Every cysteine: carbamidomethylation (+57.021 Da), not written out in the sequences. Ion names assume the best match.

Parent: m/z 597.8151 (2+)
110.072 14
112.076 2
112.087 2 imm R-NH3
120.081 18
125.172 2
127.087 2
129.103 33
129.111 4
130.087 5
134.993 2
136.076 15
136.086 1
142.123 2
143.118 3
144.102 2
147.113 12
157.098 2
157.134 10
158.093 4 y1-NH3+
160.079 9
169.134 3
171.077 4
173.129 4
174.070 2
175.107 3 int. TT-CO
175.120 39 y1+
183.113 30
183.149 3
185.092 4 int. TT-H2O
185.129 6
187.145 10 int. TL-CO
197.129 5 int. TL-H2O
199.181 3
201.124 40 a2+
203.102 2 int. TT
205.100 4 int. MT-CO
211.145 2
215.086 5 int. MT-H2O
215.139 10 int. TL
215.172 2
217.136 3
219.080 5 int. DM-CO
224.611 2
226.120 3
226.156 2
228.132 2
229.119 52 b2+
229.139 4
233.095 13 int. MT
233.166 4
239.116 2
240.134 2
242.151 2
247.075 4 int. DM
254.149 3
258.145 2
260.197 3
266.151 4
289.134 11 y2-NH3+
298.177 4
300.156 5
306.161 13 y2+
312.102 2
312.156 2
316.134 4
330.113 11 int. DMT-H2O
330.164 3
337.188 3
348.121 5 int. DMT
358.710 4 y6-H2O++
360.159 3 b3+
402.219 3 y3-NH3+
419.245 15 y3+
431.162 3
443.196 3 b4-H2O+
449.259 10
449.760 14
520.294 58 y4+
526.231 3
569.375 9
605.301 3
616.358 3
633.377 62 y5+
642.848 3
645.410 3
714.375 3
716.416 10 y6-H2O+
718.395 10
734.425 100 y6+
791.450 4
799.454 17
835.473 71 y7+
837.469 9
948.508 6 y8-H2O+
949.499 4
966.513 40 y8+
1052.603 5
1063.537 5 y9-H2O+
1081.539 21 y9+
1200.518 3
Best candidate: LDMTTLTIMR
Confidence in the match: firm, 99%
Mods: none
Chemical formula: C50H91N13O16S2
Calculated monoisotopic mass: 1193.6148 Da
Share of listed intensity explained: 64%
Backbone bonds with an ion: 9 of 9
Source protein: 26S proteasome regulatory subunit 10B (PSMC6, P62333)
Protein positions: 100-109
Taxon: Homo sapiens
Neutral mass: 1193.616 Da
Residues whose order the peaks leave open: none

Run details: Sample origin: Homo sapiens. Dissociation method: HCD.